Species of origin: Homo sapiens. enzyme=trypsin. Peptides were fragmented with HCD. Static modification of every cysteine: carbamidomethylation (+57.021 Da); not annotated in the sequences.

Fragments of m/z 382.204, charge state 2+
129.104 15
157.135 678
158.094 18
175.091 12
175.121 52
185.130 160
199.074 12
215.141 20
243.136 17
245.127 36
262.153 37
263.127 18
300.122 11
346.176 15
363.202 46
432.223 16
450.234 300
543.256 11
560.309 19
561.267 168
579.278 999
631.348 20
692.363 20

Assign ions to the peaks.
m/z 175.12: y1
m/z 262.15: y2
m/z 363.20: y3
m/z 450.23: y4
m/z 579.28: y5
m/z 692.36: y6
m/z 185.13: b2
m/z 158.09: y1-NH3
m/z 245.13: y2-NH3
m/z 346.18: y3-NH3
m/z 432.22: y4-H2O
m/z 561.27: y5-H2O
m/z 157.14: a2
m/z 215.14: internal IE-CO
m/z 243.14: internal IE

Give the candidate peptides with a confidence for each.
AIESTSR (prob. 0.99)

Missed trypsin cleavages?
None.

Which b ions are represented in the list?
b2.

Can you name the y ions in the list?
y1, y2, y3, y4, y5 and y6.